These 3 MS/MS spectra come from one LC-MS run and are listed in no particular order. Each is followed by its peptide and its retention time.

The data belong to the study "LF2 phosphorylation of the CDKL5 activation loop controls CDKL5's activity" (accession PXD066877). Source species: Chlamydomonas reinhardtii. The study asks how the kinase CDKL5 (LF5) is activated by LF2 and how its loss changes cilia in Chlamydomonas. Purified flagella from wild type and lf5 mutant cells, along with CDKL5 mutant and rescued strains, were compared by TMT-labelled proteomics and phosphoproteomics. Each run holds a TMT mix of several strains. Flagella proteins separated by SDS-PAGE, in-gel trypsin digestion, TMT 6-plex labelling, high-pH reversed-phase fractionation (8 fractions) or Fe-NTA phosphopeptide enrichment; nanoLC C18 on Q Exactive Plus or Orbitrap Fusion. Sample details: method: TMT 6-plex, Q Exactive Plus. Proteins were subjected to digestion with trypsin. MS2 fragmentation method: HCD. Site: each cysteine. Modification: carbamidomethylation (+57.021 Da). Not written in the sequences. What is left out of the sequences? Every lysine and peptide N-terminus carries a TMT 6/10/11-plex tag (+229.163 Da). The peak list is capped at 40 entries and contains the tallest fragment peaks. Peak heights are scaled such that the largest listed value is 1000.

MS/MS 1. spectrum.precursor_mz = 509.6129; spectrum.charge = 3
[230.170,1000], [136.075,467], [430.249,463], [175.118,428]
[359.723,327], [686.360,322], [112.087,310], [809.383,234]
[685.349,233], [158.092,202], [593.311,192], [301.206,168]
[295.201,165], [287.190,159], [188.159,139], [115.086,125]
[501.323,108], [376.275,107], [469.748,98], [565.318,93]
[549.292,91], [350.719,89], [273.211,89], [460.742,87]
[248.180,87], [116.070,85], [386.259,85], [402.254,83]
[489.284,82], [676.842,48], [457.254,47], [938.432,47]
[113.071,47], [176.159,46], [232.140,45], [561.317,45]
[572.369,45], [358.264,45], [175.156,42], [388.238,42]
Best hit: AEYTDEKGR
Conf.: secure, 99%
Ion assignments:
ion	m/z
imm. R-NH3	112.087
imm. Y	136.075
y1-NH3	158.092
y1	175.118
tag ion	230.170
y2	232.140
a1	273.211
y3^2	295.201
b1	301.206
y4-H2O^2	350.719
y4^2	359.723
a2	402.254
b2	430.249
y7^2	549.292
a3	565.318
y3-NH3	572.369
b3	593.311
b5	809.383
b6	938.432
RT (min): 88.5

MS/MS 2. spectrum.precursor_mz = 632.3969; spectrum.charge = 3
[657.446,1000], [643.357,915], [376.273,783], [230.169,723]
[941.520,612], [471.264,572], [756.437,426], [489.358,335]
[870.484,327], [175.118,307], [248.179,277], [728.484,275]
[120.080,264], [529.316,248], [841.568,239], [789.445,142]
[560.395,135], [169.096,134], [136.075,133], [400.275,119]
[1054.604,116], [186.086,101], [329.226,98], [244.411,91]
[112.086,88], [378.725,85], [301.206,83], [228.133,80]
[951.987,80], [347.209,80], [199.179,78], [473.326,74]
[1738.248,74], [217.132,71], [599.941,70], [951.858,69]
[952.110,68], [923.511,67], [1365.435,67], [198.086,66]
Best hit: AVENINAIIAPALK
Conf.: secure, 99%
Ion assignments:
ion	m/z
internal AP	169.096
internal NA	186.086
internal NI	228.133
tag ion	230.169
b1	301.206
y4^2	329.226
y1	376.273
b2	400.275
y2	489.358
b3	529.316
y3	560.395
b4	643.357
y4	657.446
y5	728.484
b5	756.437
y6	841.568
b6	870.484
b7-H2O	923.511
b7	941.520
b8	1054.604
RT (min): 197.2

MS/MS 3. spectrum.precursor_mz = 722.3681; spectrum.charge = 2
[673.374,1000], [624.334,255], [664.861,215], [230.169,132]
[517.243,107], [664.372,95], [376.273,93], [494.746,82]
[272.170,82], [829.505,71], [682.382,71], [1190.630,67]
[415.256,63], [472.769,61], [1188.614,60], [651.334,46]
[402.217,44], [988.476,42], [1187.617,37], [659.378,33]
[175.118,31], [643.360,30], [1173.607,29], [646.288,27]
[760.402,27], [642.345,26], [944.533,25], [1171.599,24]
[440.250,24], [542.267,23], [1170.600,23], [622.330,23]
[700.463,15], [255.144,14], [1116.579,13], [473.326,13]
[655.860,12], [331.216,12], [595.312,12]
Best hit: GDDEVS(ph)RK
Conf.: secure, 98%
Ion assignments:
ion	m/z
tag ion	230.169
y1	376.273
b2	402.217
y5-H3PO4^2	415.256
y6-H3PO4^2	472.769
b3	517.243
b4	646.288
prec-H3PO4^2	673.374
y4-H3PO4	700.463
y5-H3PO4	829.505
y6-H3PO4	944.533
RT (min): 84.2